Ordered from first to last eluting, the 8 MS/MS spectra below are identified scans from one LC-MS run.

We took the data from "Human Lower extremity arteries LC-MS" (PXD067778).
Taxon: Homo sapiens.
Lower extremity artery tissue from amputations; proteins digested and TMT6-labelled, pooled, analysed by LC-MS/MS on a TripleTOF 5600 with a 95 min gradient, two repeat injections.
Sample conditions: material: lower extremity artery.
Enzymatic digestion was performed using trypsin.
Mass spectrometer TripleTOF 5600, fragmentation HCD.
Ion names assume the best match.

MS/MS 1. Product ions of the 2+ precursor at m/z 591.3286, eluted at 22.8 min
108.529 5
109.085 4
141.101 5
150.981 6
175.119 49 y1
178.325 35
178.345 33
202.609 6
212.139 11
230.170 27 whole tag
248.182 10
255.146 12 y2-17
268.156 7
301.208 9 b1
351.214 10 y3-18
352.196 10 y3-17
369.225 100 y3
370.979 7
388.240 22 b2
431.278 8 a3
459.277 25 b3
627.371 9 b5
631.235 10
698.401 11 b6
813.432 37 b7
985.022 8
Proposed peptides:
1) [TMT6plex]-ASAPAADPPR, probability 99%
Protein's organism: Homo sapiens

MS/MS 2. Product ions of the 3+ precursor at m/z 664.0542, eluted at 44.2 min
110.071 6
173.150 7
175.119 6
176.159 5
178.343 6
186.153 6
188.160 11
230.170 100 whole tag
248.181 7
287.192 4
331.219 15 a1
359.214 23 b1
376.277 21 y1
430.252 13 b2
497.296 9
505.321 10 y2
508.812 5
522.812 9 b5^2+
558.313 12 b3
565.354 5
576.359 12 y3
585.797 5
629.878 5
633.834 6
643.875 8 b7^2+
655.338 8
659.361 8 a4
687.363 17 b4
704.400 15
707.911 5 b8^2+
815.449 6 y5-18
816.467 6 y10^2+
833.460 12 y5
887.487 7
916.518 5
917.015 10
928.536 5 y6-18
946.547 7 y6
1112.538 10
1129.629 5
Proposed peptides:
1) [TMT6plex]-EAQEK[TMT6plex]LEQAEK[TMT6plex], probability 99%
Protein's organism: Homo sapiens

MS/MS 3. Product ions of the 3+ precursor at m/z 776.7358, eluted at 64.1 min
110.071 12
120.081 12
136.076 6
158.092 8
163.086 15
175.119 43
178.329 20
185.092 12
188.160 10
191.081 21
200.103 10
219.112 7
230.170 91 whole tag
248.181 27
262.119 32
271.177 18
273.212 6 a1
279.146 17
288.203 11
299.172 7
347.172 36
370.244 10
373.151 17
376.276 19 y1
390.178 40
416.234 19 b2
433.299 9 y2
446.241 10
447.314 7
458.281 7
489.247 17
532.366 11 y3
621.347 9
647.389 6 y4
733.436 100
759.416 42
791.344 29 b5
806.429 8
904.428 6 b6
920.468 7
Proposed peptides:
1) [TMT6plex]-ADMEDLMSSK[TMT6plex]DDVGK[TMT6plex], probability 90%
Protein's organism: Homo sapiens

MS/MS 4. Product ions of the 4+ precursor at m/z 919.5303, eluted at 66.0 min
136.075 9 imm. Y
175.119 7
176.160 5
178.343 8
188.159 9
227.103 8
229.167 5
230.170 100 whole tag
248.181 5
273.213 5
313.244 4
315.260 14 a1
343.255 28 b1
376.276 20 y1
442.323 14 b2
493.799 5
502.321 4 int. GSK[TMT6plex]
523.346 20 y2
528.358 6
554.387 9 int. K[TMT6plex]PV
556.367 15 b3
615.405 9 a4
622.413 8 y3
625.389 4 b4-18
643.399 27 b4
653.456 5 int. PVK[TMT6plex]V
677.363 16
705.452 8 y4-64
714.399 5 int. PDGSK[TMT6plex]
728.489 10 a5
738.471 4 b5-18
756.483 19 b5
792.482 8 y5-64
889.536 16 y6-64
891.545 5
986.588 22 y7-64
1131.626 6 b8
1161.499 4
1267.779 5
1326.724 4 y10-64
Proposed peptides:
1) [TMT6plex]-LVNSLYPDGSK[TMT6plex]PVK[TMT6plex]VPENPPSM[Oxidation]VFK[TMT6plex], probability 90%
Protein's organism: Homo sapiens

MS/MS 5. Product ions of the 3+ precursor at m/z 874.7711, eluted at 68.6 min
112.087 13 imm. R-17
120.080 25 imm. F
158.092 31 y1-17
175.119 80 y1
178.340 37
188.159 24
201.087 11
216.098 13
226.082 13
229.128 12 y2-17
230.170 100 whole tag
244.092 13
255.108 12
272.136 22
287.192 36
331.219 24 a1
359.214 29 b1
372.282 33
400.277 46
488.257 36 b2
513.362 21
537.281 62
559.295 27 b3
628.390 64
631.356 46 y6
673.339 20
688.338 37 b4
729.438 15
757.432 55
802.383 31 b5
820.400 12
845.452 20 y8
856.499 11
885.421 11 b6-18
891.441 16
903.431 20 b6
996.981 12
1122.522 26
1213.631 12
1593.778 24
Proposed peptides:
1) [TMT6plex]-EEAENTLQSFRQDVDNASLAR, probability 90%
Protein's organism: Homo sapiens

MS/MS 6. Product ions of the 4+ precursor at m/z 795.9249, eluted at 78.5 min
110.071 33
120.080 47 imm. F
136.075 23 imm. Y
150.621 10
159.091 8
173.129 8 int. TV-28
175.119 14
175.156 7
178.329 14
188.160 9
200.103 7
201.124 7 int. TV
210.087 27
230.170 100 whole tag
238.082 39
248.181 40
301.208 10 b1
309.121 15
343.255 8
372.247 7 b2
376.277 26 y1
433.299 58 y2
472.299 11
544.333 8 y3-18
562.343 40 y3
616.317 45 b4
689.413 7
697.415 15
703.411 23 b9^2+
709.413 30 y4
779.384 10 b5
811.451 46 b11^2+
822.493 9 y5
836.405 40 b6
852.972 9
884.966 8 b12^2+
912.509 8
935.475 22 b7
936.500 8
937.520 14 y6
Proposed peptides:
1) [TMT6plex]-AAEDYGVIK[TMT6plex]TDM[Oxidation]FQTVDLFEGK[TMT6plex], probability 99%
Protein's organism: Homo sapiens

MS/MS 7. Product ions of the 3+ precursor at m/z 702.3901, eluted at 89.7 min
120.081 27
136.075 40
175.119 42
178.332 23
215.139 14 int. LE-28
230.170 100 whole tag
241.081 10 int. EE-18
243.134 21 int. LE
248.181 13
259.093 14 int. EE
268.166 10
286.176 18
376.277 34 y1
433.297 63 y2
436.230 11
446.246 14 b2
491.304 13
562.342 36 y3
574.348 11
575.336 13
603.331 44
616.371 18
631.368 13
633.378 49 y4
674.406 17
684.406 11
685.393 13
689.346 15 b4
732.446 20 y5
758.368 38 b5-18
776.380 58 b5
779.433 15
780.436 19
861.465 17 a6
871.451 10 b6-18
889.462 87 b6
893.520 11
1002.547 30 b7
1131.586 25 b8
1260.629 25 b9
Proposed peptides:
1) [TMT6plex]-SEWGSLLEELVAEGK[TMT6plex], probability 99%
Protein's organism: Homo sapiens

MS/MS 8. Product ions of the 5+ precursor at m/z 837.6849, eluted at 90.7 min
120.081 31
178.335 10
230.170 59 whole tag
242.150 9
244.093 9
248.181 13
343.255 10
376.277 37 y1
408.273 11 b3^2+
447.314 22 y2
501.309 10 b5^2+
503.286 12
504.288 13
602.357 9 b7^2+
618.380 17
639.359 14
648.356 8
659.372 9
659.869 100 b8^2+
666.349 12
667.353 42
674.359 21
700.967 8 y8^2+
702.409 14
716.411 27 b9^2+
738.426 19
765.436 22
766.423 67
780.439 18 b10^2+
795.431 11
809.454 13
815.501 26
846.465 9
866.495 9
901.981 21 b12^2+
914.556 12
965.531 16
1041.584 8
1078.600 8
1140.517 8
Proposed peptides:
1) [TMT6plex]-K[TMT6plex]LDGETTDLQDQIAELQAQIDELK[TMT6plex]LQLAK[TMT6plex], probability 90%
Protein's organism: Homo sapiens